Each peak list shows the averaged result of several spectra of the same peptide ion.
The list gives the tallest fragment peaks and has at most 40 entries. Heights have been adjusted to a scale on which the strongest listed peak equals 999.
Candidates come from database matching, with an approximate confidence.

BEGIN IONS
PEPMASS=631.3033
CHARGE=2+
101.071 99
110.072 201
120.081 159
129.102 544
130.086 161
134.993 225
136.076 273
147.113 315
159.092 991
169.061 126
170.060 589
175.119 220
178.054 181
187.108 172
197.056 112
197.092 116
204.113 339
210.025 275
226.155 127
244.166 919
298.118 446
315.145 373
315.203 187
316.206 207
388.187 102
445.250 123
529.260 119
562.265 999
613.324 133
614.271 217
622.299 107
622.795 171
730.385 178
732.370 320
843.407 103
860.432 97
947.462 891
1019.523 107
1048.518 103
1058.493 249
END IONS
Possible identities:
- WQSQGLPC[Carbamidomethyl]ASK (0.99)
Mods: carbamidomethylation on C8
Molecular formula: C54H84N16O17S
Matched intensity: 53%
Backbone bonds with an ion: 5 of 10
Order not shown by the fragments: W1-Q2, G5-L6, P7-S10
Annotation:
101.071: imm(Q)
129.102: y1-H2O
130.086: y1-NH3
147.113: y1
159.092: imm(W)
298.118: b2-NH3
315.145: b2
529.260: y10-H2O 2+
562.265: y5
622.299: precursor-H2O 2+
622.795: precursor-NH3 2+
732.370: y7
843.407: y8-NH3
860.432: y8
947.462: y9
1058.493: y10-NH3

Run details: Sample source (organism): Escherichia coli. Fragmented using HCD.